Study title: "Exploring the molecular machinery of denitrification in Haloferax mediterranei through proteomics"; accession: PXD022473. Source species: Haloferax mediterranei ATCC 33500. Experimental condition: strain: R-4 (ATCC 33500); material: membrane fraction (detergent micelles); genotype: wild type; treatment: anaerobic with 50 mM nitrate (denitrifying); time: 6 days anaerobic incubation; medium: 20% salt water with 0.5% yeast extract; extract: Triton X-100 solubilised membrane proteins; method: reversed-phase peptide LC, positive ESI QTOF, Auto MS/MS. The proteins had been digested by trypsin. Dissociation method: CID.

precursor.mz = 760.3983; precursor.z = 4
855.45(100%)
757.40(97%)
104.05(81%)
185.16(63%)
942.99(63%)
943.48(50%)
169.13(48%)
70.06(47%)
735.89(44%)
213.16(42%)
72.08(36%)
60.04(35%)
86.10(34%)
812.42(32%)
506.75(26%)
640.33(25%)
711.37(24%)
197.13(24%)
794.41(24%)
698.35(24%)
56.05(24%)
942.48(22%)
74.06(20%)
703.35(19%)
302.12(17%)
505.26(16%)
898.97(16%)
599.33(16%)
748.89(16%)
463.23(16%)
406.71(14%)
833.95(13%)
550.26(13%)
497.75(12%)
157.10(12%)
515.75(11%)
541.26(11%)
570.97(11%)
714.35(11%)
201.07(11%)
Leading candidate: unassigned
Neutral mass: 3037.564 Da